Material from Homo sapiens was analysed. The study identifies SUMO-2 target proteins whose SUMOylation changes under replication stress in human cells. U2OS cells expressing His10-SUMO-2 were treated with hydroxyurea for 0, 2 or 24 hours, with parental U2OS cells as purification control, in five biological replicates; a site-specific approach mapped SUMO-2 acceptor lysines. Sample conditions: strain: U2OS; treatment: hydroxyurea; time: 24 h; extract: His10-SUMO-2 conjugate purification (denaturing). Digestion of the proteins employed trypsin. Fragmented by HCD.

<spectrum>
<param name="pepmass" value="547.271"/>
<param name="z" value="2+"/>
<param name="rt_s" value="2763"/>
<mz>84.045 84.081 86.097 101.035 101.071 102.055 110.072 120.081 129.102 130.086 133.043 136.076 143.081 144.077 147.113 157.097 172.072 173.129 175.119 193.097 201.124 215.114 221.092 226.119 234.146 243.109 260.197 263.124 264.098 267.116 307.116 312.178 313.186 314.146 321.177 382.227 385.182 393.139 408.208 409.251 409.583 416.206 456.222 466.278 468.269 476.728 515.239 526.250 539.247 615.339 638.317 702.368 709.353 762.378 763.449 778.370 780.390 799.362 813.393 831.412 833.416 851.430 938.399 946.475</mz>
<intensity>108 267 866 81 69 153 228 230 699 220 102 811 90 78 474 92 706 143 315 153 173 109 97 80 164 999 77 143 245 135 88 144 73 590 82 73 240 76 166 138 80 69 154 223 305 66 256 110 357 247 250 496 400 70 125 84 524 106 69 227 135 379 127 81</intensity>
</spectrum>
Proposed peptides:
  [Carbamyl]-GAAAAAVMSSSK, probability 99%
Mods: carbamylation on the N-terminus
Molecular formula: C43H76N14O17S
Bond coverage: 11 of 11
Source protein: Histone deacetylase complex subunit SAP130 (SAP130, Q9H0E3)
Protein positions: 233-244
Precursor neutral mass: 1092.527 Da
Marked peaks:
147.113  y1
234.146  y2
321.177  y3
408.208  y4
539.247  y5
638.317  y6
709.353  y7
780.390  y8
851.430  y9
101.035  b1
172.072  b2
243.109  b3
314.146  b4
385.182  b5
456.222  b6
129.102  y1-H2O
130.086  y1-NH3
762.378  y8-H2O
833.416  y9-H2O
144.077  a2
215.114  a3
143.081  int. AA
313.186  int. AAAV
84.081  K-NH3 immonium